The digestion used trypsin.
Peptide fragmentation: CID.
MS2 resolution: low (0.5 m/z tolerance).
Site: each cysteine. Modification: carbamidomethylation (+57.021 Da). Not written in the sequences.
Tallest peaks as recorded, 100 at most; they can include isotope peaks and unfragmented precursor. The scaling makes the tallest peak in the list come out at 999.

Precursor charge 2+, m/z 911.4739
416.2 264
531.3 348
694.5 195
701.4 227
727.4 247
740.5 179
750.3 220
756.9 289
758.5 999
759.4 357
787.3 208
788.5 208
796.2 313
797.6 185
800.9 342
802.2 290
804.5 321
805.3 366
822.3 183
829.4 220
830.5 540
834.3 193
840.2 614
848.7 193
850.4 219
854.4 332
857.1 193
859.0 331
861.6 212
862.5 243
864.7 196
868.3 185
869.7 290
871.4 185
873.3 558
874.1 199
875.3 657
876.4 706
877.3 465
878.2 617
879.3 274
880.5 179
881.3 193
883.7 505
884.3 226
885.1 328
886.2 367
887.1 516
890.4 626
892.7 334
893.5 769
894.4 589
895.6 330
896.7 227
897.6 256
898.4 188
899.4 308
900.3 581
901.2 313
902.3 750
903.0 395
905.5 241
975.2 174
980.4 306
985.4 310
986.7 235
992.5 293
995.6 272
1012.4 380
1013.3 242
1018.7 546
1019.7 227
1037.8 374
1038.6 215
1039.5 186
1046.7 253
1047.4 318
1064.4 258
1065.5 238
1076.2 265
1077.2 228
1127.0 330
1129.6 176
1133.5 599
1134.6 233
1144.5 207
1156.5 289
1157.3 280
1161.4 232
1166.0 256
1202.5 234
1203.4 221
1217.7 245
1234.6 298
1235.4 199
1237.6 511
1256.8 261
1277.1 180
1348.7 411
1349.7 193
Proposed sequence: LTQMNTDLFGGIDAVVK, 0.99
Chemical formula: C80H132N20O26S | Cleavages seen: 9 of 16
Annotated peaks:
416.2 → y4
531.3 → y5
701.4 → y7
740.5 → y14++ or y8-H2O
758.5 → y8
759.4 → y8 isotope
787.3 → b7-NH3
804.5 → b7 or y15++
902.3 → precursor-H2O++
905.5 → y9
1018.7 → y10
1019.7 → y10 isotope
1064.4 → b9
1133.5 → y11
1134.6 → y11 isotope
1217.7 → y12-NH3
1234.6 → y12
1348.7 → y13
1349.7 → y13 isotope